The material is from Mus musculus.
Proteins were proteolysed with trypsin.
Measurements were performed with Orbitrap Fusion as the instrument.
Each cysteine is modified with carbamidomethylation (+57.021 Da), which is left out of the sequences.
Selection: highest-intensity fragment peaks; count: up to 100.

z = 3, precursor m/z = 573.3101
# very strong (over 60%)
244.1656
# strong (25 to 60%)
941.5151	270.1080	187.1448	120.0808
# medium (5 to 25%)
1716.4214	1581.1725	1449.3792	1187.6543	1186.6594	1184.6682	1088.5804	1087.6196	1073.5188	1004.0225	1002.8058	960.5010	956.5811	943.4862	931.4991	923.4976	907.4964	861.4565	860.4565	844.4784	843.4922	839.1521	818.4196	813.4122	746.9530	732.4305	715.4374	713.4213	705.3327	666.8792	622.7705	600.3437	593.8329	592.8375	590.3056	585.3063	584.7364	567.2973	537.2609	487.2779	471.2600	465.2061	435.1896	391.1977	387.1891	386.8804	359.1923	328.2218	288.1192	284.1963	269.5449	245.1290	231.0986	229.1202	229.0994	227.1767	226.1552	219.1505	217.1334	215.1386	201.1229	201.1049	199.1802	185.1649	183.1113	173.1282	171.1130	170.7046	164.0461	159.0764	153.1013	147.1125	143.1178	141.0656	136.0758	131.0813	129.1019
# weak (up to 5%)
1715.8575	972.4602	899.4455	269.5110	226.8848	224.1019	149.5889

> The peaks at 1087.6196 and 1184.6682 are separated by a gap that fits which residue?
The spacing comes out at 97.0486. That corresponds to proline (P), residue mass 97.0528.

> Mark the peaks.
m/z 147.1125: y1+ +K
m/z 244.1656: y2+ +P
m/z 359.1923: y3+ +D
m/z 843.4922: y8+
m/z 956.5811: y9+ +L
m/z 1087.6196: y10+ +M
m/z 1184.6682: y11+ +P
m/z 592.8375: y11++
m/z 159.0764: b2+ +GT
m/z 288.1192: b3+ +E
m/z 387.1891: b4+ +V
m/z 129.1019: y1-H2O+
m/z 226.1552: y2-H2O+
m/z 141.0656: b2-H2O+
m/z 270.1080: b3-H2O+
m/z 131.0813: a2+
m/z 585.3063: int PMLGSV
m/z 120.0808: Imm-F

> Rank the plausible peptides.
GTEVFPMLGSVLKDPK (secure)

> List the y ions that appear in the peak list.
y1, y2, y3, y8, y9, y10 and y11.

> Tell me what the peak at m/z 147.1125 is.
Assignment for m/z 147.1125: y1+, i.e. the last residue (K), charge 1+.

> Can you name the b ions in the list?
b2, b3 and b4.

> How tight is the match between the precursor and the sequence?
Expected m/z 573.3113; deviation -2.1 ppm.